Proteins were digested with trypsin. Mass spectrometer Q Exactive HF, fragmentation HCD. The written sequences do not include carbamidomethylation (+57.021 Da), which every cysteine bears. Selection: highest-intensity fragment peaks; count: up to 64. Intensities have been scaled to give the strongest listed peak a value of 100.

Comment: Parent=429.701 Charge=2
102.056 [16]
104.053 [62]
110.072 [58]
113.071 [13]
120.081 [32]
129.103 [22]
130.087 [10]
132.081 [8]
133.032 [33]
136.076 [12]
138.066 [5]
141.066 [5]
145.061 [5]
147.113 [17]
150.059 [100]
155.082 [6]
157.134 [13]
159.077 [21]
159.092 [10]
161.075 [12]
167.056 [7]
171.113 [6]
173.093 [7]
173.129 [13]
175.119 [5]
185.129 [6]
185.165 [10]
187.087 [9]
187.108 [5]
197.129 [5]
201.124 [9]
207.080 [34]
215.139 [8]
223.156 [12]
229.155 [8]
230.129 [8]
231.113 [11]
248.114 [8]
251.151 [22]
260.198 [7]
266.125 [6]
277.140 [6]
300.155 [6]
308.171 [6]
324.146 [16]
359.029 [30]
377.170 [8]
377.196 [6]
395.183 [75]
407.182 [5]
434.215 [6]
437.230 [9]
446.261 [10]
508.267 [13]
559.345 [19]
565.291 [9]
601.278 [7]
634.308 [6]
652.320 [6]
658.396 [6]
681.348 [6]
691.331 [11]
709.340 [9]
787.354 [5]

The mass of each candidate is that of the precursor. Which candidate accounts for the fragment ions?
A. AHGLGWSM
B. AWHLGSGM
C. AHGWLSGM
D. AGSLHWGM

B, sequence AWHLGSGM. Looking at matched b and y ions, we get 4 for A, 9 for B, 7 for C and 5 for D.

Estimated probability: 99%
Peak labels: y(1) = 150.059; b(3) = 395.183; imm(M) = 104.053; imm(H) = 110.072; y(2) = 207.080; internal HL = 251.151; internal WH = 324.146; b(4) = 508.267; internal HL-CO = 223.156; b(7)-H2O = 691.331; imm(W) = 159.092; b(7) = 709.340; b(5) = 565.291; internal WHL = 437.230; b(3)-H2O = 377.170; a(2) = 230.129; y(6) = 601.278; a(7) = 681.348; internal LG = 171.113; internal HLG = 308.171; b(6) = 652.320; b(6)-H2O = 634.308; y(7) = 787.354; internal GS = 145.061